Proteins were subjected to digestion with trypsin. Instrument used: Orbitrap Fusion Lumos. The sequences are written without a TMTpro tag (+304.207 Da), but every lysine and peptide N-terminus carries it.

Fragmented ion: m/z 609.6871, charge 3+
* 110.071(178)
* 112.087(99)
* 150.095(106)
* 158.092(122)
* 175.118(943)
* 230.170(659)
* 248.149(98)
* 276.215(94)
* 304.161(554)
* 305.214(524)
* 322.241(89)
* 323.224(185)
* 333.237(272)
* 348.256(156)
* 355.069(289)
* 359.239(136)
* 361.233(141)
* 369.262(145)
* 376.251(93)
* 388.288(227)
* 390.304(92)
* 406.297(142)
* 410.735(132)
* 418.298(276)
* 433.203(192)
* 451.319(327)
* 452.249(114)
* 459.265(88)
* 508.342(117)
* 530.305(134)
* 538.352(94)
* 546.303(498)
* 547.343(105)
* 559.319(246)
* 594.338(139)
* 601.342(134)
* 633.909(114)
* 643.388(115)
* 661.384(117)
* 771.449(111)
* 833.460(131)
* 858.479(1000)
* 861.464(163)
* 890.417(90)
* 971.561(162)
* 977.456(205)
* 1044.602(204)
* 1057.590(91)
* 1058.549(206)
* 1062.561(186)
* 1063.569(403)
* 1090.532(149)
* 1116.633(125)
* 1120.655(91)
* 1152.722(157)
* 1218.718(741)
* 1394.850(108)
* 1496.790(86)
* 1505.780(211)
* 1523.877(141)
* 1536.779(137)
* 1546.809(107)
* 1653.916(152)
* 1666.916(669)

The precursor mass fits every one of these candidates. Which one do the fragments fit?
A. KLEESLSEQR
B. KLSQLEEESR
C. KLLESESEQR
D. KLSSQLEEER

Answer: D
Series b and y, matched ions: 4 for A, 5 for B, 4 for C and 10 for D.

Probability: 0.99
Peaks accounted for:
175.118 → y1
304.161 → y2
433.203 → y3
890.417 → y7
977.456 → y8
1090.532 → y9
369.262 → b1^2+
1152.722 → b5
1394.850 → b7
1523.877 → b8
158.092 → y1-NH3
112.087 → imm. R-NH3
305.214 → whole tag